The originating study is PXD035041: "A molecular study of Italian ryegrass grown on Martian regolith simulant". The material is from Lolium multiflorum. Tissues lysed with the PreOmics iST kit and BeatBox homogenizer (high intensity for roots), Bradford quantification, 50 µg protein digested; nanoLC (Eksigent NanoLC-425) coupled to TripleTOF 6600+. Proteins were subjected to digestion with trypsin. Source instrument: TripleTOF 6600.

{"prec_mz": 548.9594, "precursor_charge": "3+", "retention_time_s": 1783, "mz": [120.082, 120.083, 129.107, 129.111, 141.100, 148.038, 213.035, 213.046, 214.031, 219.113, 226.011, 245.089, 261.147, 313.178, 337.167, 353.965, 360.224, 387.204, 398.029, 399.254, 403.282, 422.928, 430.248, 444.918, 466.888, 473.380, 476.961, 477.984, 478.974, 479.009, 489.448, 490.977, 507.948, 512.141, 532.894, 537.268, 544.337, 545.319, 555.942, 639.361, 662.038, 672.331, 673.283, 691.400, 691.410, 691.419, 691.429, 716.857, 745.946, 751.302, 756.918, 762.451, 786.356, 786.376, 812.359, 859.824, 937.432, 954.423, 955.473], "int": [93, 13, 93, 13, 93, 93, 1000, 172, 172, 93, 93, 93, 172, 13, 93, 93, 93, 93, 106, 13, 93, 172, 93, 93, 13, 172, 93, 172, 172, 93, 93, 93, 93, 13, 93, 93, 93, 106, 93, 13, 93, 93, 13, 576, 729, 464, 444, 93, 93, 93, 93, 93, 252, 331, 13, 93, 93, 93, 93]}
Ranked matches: {"IKDEEGNPAFAIVNK": "99%"}
Modified residues: none; Elemental formula: C73H117N19O24; Calculated mass: 1643.8519 Da; Precursor mass error: +2.7 ppm; Bonds covered: 7 of 14; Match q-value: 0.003; Residues whose order the peaks leave open: I1-G6, A11-I12, N14-K15
Annotated peaks: y_2 261.147; y_3 360.224; y_5 544.337; y_6 691.410; y_7 762.451; y_8(2+) 430.248; b_6 672.331; b_7 786.356; b_9 954.423; b_9-17 937.432; int PAFA 387.204; immonium F 120.082